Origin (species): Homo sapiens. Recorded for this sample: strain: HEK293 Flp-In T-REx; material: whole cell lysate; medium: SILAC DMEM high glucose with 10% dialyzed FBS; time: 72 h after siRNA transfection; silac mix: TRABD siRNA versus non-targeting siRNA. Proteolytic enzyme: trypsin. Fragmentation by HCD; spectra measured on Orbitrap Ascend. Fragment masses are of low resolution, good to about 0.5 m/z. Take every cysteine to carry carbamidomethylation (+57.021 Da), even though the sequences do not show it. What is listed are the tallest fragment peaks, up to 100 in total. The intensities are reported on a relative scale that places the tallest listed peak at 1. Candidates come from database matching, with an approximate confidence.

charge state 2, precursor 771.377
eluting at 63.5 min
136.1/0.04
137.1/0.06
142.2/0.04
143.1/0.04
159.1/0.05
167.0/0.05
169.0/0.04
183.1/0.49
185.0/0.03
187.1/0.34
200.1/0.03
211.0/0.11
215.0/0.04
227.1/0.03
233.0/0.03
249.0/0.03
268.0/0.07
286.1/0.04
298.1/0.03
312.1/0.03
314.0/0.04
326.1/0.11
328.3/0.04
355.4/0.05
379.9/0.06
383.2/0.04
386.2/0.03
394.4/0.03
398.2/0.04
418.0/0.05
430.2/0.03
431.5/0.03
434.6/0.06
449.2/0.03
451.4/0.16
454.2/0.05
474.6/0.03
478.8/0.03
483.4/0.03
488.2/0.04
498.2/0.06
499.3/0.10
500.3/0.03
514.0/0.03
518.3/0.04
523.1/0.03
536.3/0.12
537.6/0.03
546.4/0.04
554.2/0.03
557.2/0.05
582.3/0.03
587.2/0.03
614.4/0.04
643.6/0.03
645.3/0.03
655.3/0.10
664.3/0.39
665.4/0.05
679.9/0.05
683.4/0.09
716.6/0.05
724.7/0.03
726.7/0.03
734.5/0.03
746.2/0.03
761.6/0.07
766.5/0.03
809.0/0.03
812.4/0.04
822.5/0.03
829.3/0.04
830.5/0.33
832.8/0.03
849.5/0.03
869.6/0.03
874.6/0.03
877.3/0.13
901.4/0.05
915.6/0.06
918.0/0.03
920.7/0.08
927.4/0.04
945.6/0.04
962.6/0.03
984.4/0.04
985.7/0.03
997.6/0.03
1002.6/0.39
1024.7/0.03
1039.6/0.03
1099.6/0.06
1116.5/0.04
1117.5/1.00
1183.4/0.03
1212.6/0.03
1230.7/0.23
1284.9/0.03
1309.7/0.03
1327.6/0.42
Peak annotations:
286.1  y2 +TR[Label:13C(6)15N(4)]
536.3  y4 +SY
683.4  y5 +F
830.5  y6 +F
945.6  y7 +D
1002.6  y8 +G
1117.5  y9 +D
1230.7  y10 +I
1327.6  y11 +P
664.3  y11++
312.1  b3 +TIP
518.3  y4-H2O
812.4  y6-H2O
927.4  y7-H2O
1099.6  y9-H2O
1212.6  y10-H2O
1309.7  y11-H2O
655.3  y11-H2O++
187.1  a2
136.1  immonium Y
Proposed sequence: TIPIDGDFFSYTR[Label:13C(6)15N(4)], probability 99%
Modified residues: a heavy SILAC label on R13; Elemental formula: C65[13C]6H102N12[15N]4O22; Calculated mass: 1540.7437 Da; Bonds covered: 9 of 12; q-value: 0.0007; Source protein: Aldehyde dehydrogenase, mitochondrial (ALDH2, P05091); Position in protein: 160-172; Measured neutral mass: 1540.739 Da; Residues the ladder does not order: T1-I2, S10-Y11, T12-R13